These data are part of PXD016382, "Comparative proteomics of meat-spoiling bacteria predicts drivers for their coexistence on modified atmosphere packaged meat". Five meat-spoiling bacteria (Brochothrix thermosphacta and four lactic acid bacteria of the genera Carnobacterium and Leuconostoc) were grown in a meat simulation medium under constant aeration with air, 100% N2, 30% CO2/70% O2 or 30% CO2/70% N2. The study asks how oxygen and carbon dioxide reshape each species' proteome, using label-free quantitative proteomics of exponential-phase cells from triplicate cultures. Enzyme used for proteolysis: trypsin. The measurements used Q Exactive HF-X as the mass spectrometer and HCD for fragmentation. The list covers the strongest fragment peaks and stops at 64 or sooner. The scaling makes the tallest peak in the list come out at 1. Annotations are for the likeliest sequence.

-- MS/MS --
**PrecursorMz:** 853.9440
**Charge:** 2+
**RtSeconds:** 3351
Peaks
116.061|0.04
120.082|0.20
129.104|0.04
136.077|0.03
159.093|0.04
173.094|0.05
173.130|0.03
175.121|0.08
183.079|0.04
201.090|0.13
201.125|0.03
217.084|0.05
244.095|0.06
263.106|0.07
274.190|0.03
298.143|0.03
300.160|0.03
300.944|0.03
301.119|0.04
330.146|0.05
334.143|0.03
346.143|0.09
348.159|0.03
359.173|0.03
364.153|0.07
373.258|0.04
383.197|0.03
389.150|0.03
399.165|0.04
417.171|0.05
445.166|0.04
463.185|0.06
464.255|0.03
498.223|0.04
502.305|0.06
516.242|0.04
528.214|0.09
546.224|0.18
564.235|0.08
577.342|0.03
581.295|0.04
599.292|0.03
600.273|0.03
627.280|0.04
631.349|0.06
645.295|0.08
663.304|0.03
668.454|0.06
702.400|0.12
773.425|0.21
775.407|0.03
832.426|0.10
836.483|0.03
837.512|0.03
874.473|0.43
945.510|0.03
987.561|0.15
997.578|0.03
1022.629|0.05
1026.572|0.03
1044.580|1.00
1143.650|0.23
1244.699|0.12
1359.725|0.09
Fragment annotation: Imm-F 120.082; a2+ 173.094; TV-CO internal 173.130; y1+ 175.121; b2-H2O+ 183.079; b2+ 201.090; TV internal 201.125; DT internal 217.084; FD internal 263.106; y2+ 274.190; b3-H2O+ 330.146; AFD internal 334.143; FDT-H2O internal 346.143; b3+ 348.159; FDT internal 364.153; y3+ 373.258; b4+ 463.185; y4+ 502.305; b5-H2O+ 546.224; b5+ 564.235; y5+ 631.349; b6-H2O+ 645.295; b6+ 663.304; y7+ 773.425; y8+ 874.473; y9+ 987.561; y10-H2O+ 1026.572; y10+ 1044.580; y11+ 1143.650; y12+ 1244.699; y13+ 1359.725
Proposed sequence: EAFDTVGLTAAEEVVR 0.99
Explained intensity: 73%; Bond coverage: 13 of 15; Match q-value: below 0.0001; Stretches of unproven order: E1-A2